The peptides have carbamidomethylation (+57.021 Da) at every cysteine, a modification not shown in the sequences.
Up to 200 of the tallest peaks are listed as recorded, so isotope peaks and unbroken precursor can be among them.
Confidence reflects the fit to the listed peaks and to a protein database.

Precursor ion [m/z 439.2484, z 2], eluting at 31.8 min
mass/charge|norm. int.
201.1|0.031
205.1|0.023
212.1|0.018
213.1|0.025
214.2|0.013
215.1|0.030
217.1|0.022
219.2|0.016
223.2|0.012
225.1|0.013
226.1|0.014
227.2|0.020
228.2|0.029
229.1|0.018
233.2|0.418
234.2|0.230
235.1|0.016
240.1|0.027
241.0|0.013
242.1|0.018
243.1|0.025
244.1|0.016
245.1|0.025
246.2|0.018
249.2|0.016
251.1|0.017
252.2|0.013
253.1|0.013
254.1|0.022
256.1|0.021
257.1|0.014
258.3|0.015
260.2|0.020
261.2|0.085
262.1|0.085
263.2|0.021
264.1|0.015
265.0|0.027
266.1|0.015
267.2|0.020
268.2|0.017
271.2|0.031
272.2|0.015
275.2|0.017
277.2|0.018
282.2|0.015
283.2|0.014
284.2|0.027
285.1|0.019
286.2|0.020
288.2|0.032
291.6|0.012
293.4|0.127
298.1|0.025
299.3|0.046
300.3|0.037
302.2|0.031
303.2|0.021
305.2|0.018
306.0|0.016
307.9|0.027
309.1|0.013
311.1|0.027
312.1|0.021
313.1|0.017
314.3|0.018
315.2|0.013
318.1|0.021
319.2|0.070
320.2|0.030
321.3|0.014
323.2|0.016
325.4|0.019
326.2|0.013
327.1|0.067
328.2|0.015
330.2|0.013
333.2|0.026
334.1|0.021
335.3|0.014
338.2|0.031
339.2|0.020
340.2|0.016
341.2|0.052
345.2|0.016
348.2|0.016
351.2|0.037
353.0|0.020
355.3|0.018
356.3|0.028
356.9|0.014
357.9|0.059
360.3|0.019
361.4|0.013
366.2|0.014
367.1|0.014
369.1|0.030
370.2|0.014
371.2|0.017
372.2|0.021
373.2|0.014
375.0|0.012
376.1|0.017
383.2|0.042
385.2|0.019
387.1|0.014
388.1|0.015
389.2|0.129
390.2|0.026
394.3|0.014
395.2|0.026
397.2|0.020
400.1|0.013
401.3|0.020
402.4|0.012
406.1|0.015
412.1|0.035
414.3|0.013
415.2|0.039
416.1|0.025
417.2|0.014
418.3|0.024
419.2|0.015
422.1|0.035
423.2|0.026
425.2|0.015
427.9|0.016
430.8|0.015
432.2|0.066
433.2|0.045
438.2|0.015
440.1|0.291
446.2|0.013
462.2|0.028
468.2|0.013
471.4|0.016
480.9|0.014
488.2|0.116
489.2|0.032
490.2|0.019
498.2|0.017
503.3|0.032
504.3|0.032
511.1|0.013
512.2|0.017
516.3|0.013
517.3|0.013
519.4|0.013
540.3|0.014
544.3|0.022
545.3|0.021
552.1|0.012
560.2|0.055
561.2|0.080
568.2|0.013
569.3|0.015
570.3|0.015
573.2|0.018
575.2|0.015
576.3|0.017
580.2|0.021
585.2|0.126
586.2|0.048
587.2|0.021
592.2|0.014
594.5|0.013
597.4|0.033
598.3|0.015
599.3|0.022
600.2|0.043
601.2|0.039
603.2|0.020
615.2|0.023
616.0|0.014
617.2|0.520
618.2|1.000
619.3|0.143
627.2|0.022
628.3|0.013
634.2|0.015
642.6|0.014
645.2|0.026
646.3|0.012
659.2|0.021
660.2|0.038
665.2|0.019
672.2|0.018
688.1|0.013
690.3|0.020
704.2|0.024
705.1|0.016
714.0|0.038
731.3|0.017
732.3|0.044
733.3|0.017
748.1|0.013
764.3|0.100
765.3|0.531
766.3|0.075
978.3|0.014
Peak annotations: a2 (233.2) | y2-NH3 (245.1) | b2 (261.2) | y2 (262.1) | b3 (318.1) | y3 (319.2) | y4-NH3 (415.2) | y4 (432.2) | y5 (503.3) | y7-NH3 (600.2) | y7 (617.2) | y8 (764.3)
Sequence: IFGGALGSR
Certainty: high
PTMs: none | Monoisotopic mass: 876.4818 Da | Mass error: +0.6 ppm | Backbone bonds with an ion: 7 of 8 | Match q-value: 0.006 | Protein: Probable L-serine dehydratase, alpha chain (sdaAA, O34607) | Protein positions: 286-294 | Residues the ladder does not order: S8-R9

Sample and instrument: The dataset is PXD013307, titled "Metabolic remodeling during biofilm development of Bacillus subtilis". Origin (species): Bacillus subtilis subsp. subtilis NCIB 3610 = ATCC 6051 = DSM 10. Conditions of this sample: strain: NCIB 3610; material: pellicle biofilm cells; time: 32 h. Proteolysis was carried out with trypsin. The data were collected using HCD fragmentation. Low-resolution MS/MS; allow 0.5 m/z on fragment masses.